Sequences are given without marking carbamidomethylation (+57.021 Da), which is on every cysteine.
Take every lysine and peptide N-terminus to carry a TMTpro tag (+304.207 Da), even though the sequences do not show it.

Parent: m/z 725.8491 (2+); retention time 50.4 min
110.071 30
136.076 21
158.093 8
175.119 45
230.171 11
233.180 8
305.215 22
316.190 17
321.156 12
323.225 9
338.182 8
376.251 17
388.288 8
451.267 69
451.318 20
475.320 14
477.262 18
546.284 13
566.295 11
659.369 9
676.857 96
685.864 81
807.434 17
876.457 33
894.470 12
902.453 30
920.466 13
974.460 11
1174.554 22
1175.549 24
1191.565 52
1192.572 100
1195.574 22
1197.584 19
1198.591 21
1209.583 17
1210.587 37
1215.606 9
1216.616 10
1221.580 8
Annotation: immonium Y at 136.076; y1-NH3 at 158.093; y1 at 175.119; whole tag at 305.215; y2-NH3 at 321.156; y2 at 338.182; y3 at 451.267; b2 at 477.262; b3-H3PO4 at 546.284; y4 at 566.295; b4-H3PO4 at 659.369; precursor-H3PO4^2 at 676.857; y6 at 807.434; y7-H3PO4 at 876.457; b6-H3PO4 at 902.453
Peptide candidates:
- GDS[Phospho]LQDLYR | 99%
PTMs: phosphorylation on S3
Molecular formula: C53[13C]7H97N14[15N]2O23P
Theoretical neutral mass: 1449.6826 Da
Bond coverage: 6 of 8
Taxon: Homo sapiens
Neutral mass: 1449.684 Da
Cleavage: one end was not made by the enzyme
Order not shown by the fragments: G1-D2, L4-Q5

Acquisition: In terms of species, the sample is from Homo sapiens. Conditions of this sample: strain: HEC-50B; material: cells; time: 12 days culture; extract: phosphopeptides (Fe-NTA enrichment); mixed conditions: wild type and MAPK14 knockout, 2D monolayer and 3D spheroid; fraction: 4. The protein sample was treated with trypsin for digestion. Note that the data were acquired on Orbitrap Exploris 480 with HCD fragmentation.